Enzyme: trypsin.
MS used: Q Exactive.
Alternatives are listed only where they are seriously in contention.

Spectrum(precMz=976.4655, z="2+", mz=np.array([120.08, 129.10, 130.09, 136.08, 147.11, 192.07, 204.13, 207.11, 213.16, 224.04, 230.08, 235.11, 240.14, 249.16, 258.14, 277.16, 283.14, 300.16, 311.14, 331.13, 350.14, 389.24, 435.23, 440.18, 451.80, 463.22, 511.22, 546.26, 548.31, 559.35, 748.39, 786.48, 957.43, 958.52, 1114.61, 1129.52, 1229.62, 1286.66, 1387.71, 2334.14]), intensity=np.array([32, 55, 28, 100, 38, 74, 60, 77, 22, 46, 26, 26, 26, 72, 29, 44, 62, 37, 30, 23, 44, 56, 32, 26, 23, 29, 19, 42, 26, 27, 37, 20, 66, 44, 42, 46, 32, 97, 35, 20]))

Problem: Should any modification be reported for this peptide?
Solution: Yes, list deamidation on N8.

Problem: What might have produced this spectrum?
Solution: SFNDTTGN[+0.9840]GVGDLNGIIEK 98%

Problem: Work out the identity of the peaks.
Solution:
120.08	imm F
129.10	y(1)-18
130.09	y(1)-17
147.11	y(1)
207.11	a(2)
230.08	internal GN[+0.9840]G
235.11	b(2)
258.14	y(2)-18
331.13	internal NDT
389.24	y(3)
559.35	y(5)
786.48	y(7)
958.52	y(9)
1114.61	y(11)
1229.62	y(12)
1286.66	y(13)
1387.71	y(14)

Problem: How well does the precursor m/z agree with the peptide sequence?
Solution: From the calculated m/z, 976.4658, an error of -0.3 ppm follows.

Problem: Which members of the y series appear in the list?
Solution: y1, y3, y5, y7, y9, y11, y12, y13 and y14.

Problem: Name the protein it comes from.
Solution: Trehalose-6-phosphate hydrolase (treA, P39795), residues 21 to 39.